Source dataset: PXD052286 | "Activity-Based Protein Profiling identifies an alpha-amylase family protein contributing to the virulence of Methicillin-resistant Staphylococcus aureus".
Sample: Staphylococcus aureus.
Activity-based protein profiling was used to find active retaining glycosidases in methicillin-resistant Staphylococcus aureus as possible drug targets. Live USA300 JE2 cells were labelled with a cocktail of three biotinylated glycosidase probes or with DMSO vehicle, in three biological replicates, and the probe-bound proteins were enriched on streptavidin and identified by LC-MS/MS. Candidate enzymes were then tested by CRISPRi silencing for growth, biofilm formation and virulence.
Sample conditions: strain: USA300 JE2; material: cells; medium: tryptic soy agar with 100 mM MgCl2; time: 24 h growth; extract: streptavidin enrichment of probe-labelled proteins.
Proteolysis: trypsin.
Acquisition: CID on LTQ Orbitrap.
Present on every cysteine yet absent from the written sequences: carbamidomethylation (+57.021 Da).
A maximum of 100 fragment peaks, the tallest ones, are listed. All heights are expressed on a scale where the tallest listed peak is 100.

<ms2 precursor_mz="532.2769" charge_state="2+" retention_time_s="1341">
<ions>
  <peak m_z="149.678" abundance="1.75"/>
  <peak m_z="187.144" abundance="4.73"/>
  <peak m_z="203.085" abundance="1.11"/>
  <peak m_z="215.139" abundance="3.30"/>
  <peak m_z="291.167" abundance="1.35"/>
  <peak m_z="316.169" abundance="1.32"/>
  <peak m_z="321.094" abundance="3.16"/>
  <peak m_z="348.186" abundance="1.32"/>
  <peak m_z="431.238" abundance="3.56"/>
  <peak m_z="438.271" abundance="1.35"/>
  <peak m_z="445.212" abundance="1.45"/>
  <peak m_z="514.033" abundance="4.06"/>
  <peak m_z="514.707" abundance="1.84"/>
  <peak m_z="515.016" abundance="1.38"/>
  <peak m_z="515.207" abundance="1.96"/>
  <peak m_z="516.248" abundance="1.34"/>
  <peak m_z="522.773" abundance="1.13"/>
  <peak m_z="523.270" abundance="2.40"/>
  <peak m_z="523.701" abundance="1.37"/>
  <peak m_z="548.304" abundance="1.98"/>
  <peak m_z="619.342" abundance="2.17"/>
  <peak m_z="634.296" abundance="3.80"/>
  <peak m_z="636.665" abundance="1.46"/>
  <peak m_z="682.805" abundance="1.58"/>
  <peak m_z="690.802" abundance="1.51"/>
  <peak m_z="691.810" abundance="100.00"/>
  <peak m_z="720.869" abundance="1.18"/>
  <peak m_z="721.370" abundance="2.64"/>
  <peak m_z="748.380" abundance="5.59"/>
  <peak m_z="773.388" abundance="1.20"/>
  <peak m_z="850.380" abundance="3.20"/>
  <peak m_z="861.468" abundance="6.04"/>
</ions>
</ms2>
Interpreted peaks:
mz,ion
291.167,y3 +SGK
348.186,y4 +G
548.304,y6 +SL
619.342,y7 +A
748.380,y8 +E
861.468,y9 +I
431.238,y9^2
203.085,b2 +AM
316.169,b3 +I
445.212,b4 +E
516.248,b5 +A
773.388,b8 +SLG
523.270,prec-H2O^2
Sequences that fit: {"AMIEASLGSGK": "99%"}
Modified residues: none | Calculated monoisotopic mass: 1062.5379 Da | Precursor error: +1.2 ppm | Bond coverage: 6 of 10 | Source protein: 3'-5' exonuclease DinG (dinG, Q99U34) | Order taken from the database: A1-M2, S6-L7, S9-K11